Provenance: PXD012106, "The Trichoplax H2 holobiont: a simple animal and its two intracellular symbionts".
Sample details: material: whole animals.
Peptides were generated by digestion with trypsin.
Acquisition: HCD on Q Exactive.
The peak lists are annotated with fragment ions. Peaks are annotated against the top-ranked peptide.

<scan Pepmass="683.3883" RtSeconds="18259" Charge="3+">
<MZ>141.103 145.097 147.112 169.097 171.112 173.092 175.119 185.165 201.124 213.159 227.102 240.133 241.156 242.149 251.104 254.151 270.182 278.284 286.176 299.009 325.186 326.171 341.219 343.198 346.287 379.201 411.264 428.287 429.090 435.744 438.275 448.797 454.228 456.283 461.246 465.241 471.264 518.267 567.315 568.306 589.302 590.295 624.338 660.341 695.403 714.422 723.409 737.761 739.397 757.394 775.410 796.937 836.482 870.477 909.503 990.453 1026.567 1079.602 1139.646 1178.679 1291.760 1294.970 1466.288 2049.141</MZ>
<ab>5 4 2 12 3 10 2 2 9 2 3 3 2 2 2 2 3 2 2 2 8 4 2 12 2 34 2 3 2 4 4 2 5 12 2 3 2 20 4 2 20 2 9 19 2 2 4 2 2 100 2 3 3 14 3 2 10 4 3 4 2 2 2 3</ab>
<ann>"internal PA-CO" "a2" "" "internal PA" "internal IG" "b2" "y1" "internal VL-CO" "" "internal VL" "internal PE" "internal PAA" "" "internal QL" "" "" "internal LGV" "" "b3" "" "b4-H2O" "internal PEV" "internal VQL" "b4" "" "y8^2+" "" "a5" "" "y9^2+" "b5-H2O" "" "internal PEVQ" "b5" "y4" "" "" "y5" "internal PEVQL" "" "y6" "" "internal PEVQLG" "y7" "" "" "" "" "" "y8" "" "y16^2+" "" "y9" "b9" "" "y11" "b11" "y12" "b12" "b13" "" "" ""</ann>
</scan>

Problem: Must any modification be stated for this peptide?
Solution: No reportable modification.

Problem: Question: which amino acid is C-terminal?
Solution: Arginine [R].

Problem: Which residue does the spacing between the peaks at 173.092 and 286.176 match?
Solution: Subtraction gives 113.084, which matches the residue mass of leucine or isoleucine (L/I) (113.084).

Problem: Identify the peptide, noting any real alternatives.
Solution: TAIGLPEVQLGVLPAAGGTQR (99%)

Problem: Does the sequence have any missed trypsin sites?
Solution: It has none.

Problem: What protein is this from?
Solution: enoyl-CoA hydratase (TRIADDRAFT_58079, B3S2M5, Trichoplax adhaerens), residues 136 to 156.